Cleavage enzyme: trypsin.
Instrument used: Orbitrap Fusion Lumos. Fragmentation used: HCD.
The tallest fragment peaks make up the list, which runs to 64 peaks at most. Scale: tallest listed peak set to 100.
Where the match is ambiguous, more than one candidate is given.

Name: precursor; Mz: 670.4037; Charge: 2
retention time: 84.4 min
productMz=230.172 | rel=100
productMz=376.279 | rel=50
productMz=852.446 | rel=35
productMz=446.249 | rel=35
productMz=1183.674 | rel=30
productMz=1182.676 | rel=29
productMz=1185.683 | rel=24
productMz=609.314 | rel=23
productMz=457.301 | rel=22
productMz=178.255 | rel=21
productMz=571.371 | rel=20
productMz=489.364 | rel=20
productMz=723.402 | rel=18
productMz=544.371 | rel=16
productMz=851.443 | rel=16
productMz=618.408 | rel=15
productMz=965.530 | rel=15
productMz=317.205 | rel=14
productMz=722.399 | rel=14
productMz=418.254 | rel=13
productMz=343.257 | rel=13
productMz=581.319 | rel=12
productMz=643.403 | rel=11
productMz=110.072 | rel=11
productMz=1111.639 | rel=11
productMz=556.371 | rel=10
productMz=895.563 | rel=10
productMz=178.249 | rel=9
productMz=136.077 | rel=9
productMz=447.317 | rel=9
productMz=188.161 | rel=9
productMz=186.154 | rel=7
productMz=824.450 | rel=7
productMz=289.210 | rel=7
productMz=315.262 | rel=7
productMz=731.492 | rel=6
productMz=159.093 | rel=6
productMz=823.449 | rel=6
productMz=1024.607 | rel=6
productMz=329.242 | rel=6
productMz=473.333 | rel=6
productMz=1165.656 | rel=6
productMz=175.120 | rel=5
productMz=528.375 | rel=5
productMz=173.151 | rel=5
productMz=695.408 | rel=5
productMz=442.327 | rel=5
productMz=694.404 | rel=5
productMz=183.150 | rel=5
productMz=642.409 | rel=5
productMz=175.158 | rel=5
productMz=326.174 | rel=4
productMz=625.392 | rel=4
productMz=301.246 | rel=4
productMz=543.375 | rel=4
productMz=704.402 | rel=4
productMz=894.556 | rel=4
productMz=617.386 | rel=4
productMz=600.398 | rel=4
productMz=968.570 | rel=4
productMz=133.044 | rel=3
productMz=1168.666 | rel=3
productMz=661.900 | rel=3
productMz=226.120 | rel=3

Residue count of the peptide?
7 residues.

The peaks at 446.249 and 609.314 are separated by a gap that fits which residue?
The gap amounts to 163.065; the matching residue is tyrosine (Y) at residue mass 163.063.

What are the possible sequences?
1. (+229.16)-SEYLELK(+229.16) [0.99]

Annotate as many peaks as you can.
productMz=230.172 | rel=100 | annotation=whole tag
productMz=376.279 | rel=50 | annotation=y1
productMz=852.446 | rel=35 | annotation=?
productMz=446.249 | rel=35 | annotation=b2
productMz=1183.674 | rel=30 | annotation=?
productMz=1182.676 | rel=29 | annotation=?
productMz=1185.683 | rel=24 | annotation=?
productMz=609.314 | rel=23 | annotation=b3
productMz=457.301 | rel=22 | annotation=?
productMz=178.255 | rel=21 | annotation=?
productMz=571.371 | rel=20 | annotation=?
productMz=489.364 | rel=20 | annotation=y2
productMz=723.402 | rel=18 | annotation=?
productMz=544.371 | rel=16 | annotation=?
productMz=851.443 | rel=16 | annotation=b5
productMz=618.408 | rel=15 | annotation=y3
productMz=965.530 | rel=15 | annotation=?
productMz=317.205 | rel=14 | annotation=b1
productMz=722.399 | rel=14 | annotation=b4
productMz=418.254 | rel=13 | annotation=a2
productMz=343.257 | rel=13 | annotation=?
productMz=581.319 | rel=12 | annotation=a3
productMz=643.403 | rel=11 | annotation=?
productMz=110.072 | rel=11 | annotation=?
productMz=1111.639 | rel=11 | annotation=?
productMz=556.371 | rel=10 | annotation=?
productMz=895.563 | rel=10 | annotation=?
productMz=178.249 | rel=9 | annotation=?
productMz=136.077 | rel=9 | annotation=imm. Y
productMz=447.317 | rel=9 | annotation=?
productMz=188.161 | rel=9 | annotation=?
productMz=186.154 | rel=7 | annotation=?
productMz=824.450 | rel=7 | annotation=?
productMz=289.210 | rel=7 | annotation=a1
productMz=315.262 | rel=7 | annotation=?
productMz=731.492 | rel=6 | annotation=y4
productMz=159.093 | rel=6 | annotation=?
productMz=823.449 | rel=6 | annotation=a5
productMz=1024.607 | rel=6 | annotation=?
productMz=329.242 | rel=6 | annotation=?
productMz=473.333 | rel=6 | annotation=?
productMz=1165.656 | rel=6 | annotation=?
productMz=175.120 | rel=5 | annotation=?
productMz=528.375 | rel=5 | annotation=?
productMz=173.151 | rel=5 | annotation=?
productMz=695.408 | rel=5 | annotation=?
productMz=442.327 | rel=5 | annotation=?
productMz=694.404 | rel=5 | annotation=a4
productMz=183.150 | rel=5 | annotation=?
productMz=642.409 | rel=5 | annotation=?
productMz=175.158 | rel=5 | annotation=?
productMz=326.174 | rel=4 | annotation=?
productMz=625.392 | rel=4 | annotation=?
productMz=301.246 | rel=4 | annotation=?
productMz=543.375 | rel=4 | annotation=?
productMz=704.402 | rel=4 | annotation=?
productMz=894.556 | rel=4 | annotation=y5
productMz=617.386 | rel=4 | annotation=?
productMz=600.398 | rel=4 | annotation=y3-H2O
productMz=968.570 | rel=4 | annotation=?
productMz=133.044 | rel=3 | annotation=?
productMz=1168.666 | rel=3 | annotation=?
productMz=661.900 | rel=3 | annotation=?
productMz=226.120 | rel=3 | annotation=?

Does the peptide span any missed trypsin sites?
None present.

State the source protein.
Acetaldehyde dehydrogenase (Dhaf_1244, B8G186), residues 28 to 34.

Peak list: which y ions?
y1, y2, y3, y4 and y5.

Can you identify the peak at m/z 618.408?
You are looking at y3 at m/z 618.408, which corresponds to the last 3 residues (ELK), charge 1+.